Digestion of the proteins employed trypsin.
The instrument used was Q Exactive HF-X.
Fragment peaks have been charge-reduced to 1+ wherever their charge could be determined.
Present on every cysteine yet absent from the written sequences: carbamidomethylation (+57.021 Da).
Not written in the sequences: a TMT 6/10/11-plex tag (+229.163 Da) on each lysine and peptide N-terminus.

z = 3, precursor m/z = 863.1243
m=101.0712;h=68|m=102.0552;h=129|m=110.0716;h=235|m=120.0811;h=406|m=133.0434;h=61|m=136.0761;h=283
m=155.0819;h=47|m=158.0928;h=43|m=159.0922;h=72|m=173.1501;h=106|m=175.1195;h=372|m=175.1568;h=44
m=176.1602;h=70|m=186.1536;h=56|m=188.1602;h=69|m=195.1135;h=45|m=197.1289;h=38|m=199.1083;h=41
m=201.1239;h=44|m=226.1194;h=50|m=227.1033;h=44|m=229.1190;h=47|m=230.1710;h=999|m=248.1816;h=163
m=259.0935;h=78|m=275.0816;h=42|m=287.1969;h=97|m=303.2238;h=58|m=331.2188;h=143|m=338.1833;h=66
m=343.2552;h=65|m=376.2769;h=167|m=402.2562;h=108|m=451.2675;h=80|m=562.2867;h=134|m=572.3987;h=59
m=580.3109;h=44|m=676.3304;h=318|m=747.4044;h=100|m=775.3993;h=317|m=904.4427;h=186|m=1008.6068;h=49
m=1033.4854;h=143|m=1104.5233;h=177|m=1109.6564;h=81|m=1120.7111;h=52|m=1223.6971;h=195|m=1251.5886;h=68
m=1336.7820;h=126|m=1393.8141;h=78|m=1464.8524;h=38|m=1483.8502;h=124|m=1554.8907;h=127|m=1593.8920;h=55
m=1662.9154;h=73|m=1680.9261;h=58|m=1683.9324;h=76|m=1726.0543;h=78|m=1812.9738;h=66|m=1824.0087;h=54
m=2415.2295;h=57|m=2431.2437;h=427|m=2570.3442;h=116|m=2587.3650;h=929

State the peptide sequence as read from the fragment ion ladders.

A precursor at m/z 863.1243 with charge 3+ means a neutral mass of 2586.351 Da.

We read the y series from the C-terminus, starting from water plus a proton (19.018):
y1 175.1195: +156.1017 = R
y2 338.1833: +163.0638 = Y
y3 451.2675: +113.0842 = L/I
y4 580.3109: +129.0434 = E
y6 1008.6068: +428.2959 = tentatively A + K(+229.16), order unknown
y7 1109.6564: +101.0496 = T
y8 1223.6971: +114.0407 = N
y9 1336.7820: +113.0849 = L/I
y10 1483.8502: +147.0682 = F
y11 1554.8907: +71.0405 = A
y12 1683.9324: +129.0417 = E
y13 1812.9738: +129.0414 = E
What remains between the final y ion and the whole peptide (MH+)? 774.38 = a gap, left open

Series: b; read from: N-terminus; start: a proton (1.007):
b1 331.2188: +330.2115 = T with the terminal +229.16
b2 402.2562: +71.0374 = A
b3 562.2867: +160.0305 = C(+57.02)
b4 676.3304: +114.0437 = N
b5 775.3993: +99.0689 = V
b6 904.4427: +129.0434 = E
b7 1033.4854: +129.0427 = E
b8 1104.5233: +71.0379 = A
b9 1251.5886: +147.0653 = F

The steps fix TACNVEEAFLNT{428.2959}ELYR, where a mass stands for residues that they leave open. L = Leu or Ile.

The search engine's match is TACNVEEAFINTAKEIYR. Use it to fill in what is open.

AK(tmt) accounts for the 428.2959 gap (calc. 428.295).
Its calculated mass is 2586.352 Da, and the precursor gives 2586.351.

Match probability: 99%
What each peak is: 175.1195 (y1); 338.1833 (y2); 451.2675 (y3); 580.3109 (y4); 1008.6068 (y6); 1109.6564 (y7); 1223.6971 (y8); 1336.7820 (y9); 1483.8502 (y10); 1554.8907 (y11); 1683.9324 (y12); 1812.9738 (y13); 331.2188 (b1); 402.2562 (b2); 562.2867 (b3); 676.3304 (b4); 775.3993 (b5); 904.4427 (b6); 1033.4854 (b7); 1104.5233 (b8); 1251.5886 (b9); 158.0928 (y1-17); 303.2238 (a1); 747.4044 (a5); 2587.3650 (parent); 201.1239 (VE-28 internal); 229.1190 (VE internal); 259.0935 (EE internal); 275.0816 (CN internal); 102.0552 (E immonium); 120.0811 (F immonium); 133.0434 (C(cam) immonium); 136.0761 (Y immonium); 230.1710 (tag ion)